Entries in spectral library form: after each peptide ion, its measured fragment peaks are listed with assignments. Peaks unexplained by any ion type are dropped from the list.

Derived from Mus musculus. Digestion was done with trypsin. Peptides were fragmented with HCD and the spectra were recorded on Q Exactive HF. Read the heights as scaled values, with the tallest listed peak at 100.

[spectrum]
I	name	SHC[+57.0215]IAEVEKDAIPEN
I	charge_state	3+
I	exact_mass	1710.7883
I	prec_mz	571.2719
m/z (Th)	Relative intensity %	Ion
110.07	35	H immonium
133.04	5	C(cam) immonium
133.06	52	y1
197.10	14	a2
199.11	48	internal PE-CO
201.12	6	internal EV-CO
207.09	5	b2-H2O
225.10	100	b2
227.10	62	internal PE
229.12	5	internal EV
240.13	15	internal EK-H2O
244.09	21	y2-H2O
244.13	9	internal KD
246.13	10	internal C[+57.0215]I-CO
258.14	6	internal EK
274.12	8	internal C[+57.0215]I
298.10	5	internal HC[+57.0215]
315.17	10	internal KDA
341.15	8	y3-H2O
342.13	14	y3-NH3
345.16	5	internal C[+57.0215]IA
359.16	40	y3
385.13	55	b3
428.25	8	internal KDAI
470.22	5	a4
474.20	7	internal C[+57.0215]IAE
498.21	20	b4
569.25	21	b5
698.29	23	b6
797.36	14	b7
926.40	8	b8
Estimated confidence: 99%

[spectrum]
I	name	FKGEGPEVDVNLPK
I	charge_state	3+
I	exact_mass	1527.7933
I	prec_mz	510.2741
m/z (Th)	Relative intensity %	Ion
120.08	54	F immonium
129.10	100	y1-H2O
130.09	21	y1-NH3
147.11	29	y1
226.16	15	y2-H2O
244.09	5	internal GEG
244.17	83	y2
266.11	5	internal EGP-H2O
276.17	6	b2
284.12	11	internal EGP
329.15	37	internal DVN
333.19	6	b3
357.25	11	y3
372.19	7	internal KGEG
383.19	5	internal GPEV
442.23	6	internal DVNL
454.27	7	y4-NH3
471.29	15	y4
519.26	19	b5
570.36	20	y5
685.39	27	y6
745.35	12	b7
784.46	9	y7
Estimated confidence: 99%

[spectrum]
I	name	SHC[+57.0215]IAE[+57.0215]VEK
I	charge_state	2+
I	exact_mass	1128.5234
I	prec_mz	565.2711
m/z (Th)	Relative intensity %	Ion
110.07	49	H immonium
129.10	56	y1-H2O
130.09	31	y1-NH3
133.04	6	C(cam) immonium
147.11	33	y1
197.10	21	a2
207.09	12	b2-H2O
225.10	100	b2
258.15	26	y2-H2O
276.16	15	y2
345.16	25	internal C[+57.0215]IA
357.18	7	internal AE[+57.0215]V
371.19	10	internal IAE[+57.0215]
375.22	11	y3
385.13	26	b3
498.21	6	b4
531.22	16	internal C[+57.0215]IAE[+57.0215]
561.29	8	y4
569.25	14	b5
632.33	17	y5
745.41	11	y6
755.31	12	b6
905.44	24	y7
Estimated confidence: 90%